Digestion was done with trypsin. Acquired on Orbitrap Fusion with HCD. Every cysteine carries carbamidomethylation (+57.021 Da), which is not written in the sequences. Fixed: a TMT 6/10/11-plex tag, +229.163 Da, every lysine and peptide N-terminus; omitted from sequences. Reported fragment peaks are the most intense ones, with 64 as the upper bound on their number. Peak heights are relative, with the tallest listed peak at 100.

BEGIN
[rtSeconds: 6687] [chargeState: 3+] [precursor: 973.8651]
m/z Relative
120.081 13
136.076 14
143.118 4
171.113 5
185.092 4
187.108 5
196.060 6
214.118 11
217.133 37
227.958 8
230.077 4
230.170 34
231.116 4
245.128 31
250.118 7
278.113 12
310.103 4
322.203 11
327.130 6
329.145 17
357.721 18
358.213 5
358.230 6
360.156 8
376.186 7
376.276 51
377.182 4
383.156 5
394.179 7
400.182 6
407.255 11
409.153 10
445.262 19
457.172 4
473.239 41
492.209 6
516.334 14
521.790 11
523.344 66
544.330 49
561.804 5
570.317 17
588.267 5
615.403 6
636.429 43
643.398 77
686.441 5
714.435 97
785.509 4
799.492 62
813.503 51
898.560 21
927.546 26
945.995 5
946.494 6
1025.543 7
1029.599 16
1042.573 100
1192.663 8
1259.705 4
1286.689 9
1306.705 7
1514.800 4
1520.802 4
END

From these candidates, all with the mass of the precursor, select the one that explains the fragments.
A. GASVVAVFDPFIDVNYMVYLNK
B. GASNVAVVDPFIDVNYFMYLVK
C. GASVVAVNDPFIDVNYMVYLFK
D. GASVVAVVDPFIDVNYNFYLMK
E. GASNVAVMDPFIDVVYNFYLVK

Option C, GASVVAVNDPFIDVNYMVYLFK. Matching b and y ions: 7 for A, 11 for B, 19 for C, 7 for D and 4 for E.

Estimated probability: 99%
What each peak is:
120.081,imm F
136.076,imm Y
143.118,int VA-CO
171.113,int VA
187.108,int SV
214.118,int VN
217.133,int PF-CO
230.077,int ND
230.170,tag ion
231.116,int MV
245.128,int PF
250.118,int NY-CO
278.113,int NY
327.130,int NDP
329.145,int VND
358.213,int PFI
358.230,b2
360.156,int DPF
376.186,int FID
376.276,y1
377.182,int VNY
394.179,int YMV
400.182,int AVND
409.153,int NYM
445.262,b3
473.239,int DPFI
492.209,int DVNY
516.334,a4
523.344,y2
544.330,b4
615.403,a5
636.429,y3
643.398,b5
686.441,a6
714.435,b6
785.509,a7
799.492,y4
813.503,b7
898.560,y5
927.546,b8
1025.543,b9-NH3
1029.599,y6
1042.573,b9
1192.663,y7
1286.689,b11
1306.705,y8
1514.800,b13
1520.802,y10